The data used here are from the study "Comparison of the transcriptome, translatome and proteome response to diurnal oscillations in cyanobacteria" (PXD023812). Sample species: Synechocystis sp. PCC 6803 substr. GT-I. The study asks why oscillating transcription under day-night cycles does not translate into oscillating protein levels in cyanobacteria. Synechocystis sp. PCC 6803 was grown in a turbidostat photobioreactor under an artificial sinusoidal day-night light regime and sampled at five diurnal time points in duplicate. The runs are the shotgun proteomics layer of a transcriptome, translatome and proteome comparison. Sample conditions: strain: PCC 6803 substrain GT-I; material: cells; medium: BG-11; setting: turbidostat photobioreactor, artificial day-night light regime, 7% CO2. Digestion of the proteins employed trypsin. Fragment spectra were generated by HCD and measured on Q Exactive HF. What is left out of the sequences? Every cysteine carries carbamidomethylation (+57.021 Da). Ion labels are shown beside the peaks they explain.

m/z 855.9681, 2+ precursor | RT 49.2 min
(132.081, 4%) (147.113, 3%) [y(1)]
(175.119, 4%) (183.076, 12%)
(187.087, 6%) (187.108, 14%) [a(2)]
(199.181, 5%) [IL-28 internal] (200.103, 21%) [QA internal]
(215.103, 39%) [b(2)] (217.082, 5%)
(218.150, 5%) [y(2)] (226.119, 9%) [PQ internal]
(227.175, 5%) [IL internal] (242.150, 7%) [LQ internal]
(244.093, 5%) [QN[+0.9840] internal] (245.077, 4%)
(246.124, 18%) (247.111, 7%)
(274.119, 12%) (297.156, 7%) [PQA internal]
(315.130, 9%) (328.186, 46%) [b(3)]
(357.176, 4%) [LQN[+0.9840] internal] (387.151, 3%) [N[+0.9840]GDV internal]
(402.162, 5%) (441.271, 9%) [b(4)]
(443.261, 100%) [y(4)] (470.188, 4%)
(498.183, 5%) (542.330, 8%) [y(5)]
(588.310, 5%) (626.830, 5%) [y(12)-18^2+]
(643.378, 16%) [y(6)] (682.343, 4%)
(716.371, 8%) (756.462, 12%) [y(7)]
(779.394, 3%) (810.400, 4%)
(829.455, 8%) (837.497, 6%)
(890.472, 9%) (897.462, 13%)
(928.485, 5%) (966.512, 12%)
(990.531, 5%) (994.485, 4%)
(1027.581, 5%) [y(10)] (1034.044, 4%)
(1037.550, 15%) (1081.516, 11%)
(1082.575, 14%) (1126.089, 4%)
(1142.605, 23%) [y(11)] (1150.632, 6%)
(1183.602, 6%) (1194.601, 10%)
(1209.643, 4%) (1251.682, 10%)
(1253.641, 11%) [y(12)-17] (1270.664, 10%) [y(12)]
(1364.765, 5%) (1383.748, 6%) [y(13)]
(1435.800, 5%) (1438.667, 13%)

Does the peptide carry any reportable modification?
Yes, report deamidation on N6.

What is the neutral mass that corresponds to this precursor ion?
1709.922 Da, which is the difference m/z − 1.00728 multiplied by 2.

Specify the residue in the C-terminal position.
Lysine, i.e. K.

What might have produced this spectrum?
DVILQN[+0.9840]GDVITVPQAK
Confidence in the match: 99%
Alternative assignments: nothing close

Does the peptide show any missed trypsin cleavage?
No missed sites.

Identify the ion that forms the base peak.
The ion y(4) accounts for m/z 443.261: the last 4 residues (PQAK), charge 1+.